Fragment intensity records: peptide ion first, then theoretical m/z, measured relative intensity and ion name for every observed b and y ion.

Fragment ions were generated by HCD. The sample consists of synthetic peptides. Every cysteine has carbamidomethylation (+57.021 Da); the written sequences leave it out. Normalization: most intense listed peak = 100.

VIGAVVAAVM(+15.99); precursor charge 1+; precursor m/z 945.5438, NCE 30
pk 166.053 34 <y1>
pk 265.122 29 <y2>
pk 270.181 28 <b3>
pk 336.159 18 <y3>
pk 341.218 100 <b4>
pk 407.196 22 <y4>
pk 440.287 67 <b5>
pk 506.264 14 <y5>
pk 539.355 26 <b6>
pk 610.392 26 <b7>
pk 681.429 30 <b8>

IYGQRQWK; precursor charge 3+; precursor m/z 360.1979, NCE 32
pk 147.113 100 <y1>
pk 333.192 21 <y2>
pk 373.209 8 <y5^2+>
pk 401.720 79 <y6^2+>
pk 461.251 12 <y3>
pk 483.251 62 <y7^2+>
pk 617.352 21 <y4>
pk 618.336 4 <b5>
pk 745.410 17 <y5>
pk 802.432 79 <y6>

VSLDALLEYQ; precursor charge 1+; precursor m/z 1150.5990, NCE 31
pk 147.076 41 <y1>
pk 187.108 11 <b2>
pk 300.192 13 <b3>
pk 310.140 100 <y2>
pk 415.219 29 <b4>
pk 486.256 61 <b5>
pk 552.266 21 <y4>
pk 599.340 87 <b6>
pk 665.350 14 <y5>
pk 712.424 27 <b7>
pk 841.467 18 <b8>

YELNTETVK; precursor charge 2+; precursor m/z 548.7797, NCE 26
pk 147.113 4 <y1>
pk 246.181 1 <y2>
pk 293.113 71 <b2>
pk 347.229 4 <y3>
pk 402.727 3 <y7^2+>
pk 406.197 5 <b3>
pk 476.271 3 <y4>
pk 520.240 2 <b4>
pk 577.319 9 <y5>
pk 691.362 29 <y6>
pk 804.446 100 <y7>
pk 933.489 19 <y8>

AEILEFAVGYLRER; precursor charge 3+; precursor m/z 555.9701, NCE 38
pk 175.119 24 <y1>
pk 201.087 79 <b2>
pk 304.162 5 <y2>
pk 314.171 18 <b3>
pk 368.709 2 <y5^2+>
pk 397.219 8 <y6^2+>
pk 427.255 1 <b4>
pk 446.754 11 <y7^2+>
pk 460.263 2 <y3>
pk 482.272 21 <y8^2+>
pk 555.806 79 <y9^2+>
pk 573.347 2 <y4>
pk 620.328 80 <y10^2+>
pk 676.870 100 <y11^2+>
pk 733.412 58 <y12^2+>
pk 736.410 5 <y5>
pk 793.432 13 <y6>
pk 797.933 4 <y13^2+>
pk 892.500 6 <y7>
pk 963.537 5 <y8>
pk 1093.556 6 <b10>
pk 1110.605 3 <y9>
pk 1239.648 2 <y10>